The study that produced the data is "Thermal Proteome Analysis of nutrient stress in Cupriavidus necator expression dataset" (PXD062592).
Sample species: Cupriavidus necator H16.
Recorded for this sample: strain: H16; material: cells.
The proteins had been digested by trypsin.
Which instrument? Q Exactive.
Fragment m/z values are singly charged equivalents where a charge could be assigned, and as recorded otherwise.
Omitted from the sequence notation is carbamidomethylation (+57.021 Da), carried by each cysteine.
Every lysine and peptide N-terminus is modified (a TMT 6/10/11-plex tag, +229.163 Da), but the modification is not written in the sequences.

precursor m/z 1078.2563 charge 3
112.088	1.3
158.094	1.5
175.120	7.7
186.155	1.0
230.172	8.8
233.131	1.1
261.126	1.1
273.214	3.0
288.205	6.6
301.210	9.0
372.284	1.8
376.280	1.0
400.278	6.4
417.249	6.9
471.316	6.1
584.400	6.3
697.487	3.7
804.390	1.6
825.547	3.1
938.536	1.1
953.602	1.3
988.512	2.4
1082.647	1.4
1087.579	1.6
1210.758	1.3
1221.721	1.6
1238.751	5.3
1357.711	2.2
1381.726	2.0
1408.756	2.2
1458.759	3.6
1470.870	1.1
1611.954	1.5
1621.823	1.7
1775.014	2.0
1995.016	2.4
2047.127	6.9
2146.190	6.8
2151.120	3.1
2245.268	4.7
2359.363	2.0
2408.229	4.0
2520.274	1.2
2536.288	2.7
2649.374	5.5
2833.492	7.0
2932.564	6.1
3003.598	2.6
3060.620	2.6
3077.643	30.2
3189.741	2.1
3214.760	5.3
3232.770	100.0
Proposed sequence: AVALLQGAERPYIYTGGGVVLANASDELR, probability 99%
Mods: only the fixed ones
Monoisotopic mass: 3231.7455 Da
Error: +0.5 ppm
Cleavages seen: 19 of 28
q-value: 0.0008
Marked peaks: 175.120 y1+; 288.205 y2+; 417.249 y3+; 804.390 y7+; 988.512 y9+; 1087.579 y10+; 1357.711 y14+; 1458.759 y15+; 1621.823 y16+; 1995.016 y19+; 2151.120 y20+; 2408.229 y23+; 2536.288 y24+; 2649.374 y25+; 1381.726 y26++; 2833.492 y27+; 2932.564 y28+; 301.210 b1+; 400.278 b2+; 471.316 b3+; 584.400 b4+; 697.487 b5+; 825.547 b6+; 953.602 b8+; 1082.647 b9+; 1238.751 b10+; 1611.954 b13+; 1775.014 b14+; 938.536 b15++; 2047.127 b18+; 2146.190 b19+; 2245.268 b20+; 1408.756 b26++; 158.094 y1-NH3+; 1221.721 b10-NH3+; 273.214 a1+; 372.284 a2+; 1210.758 a10+; 3232.770 precursor+; 233.131 internal PY-CO; 261.126 internal PY; 112.088 imm(R-NH3); 230.172 whole tag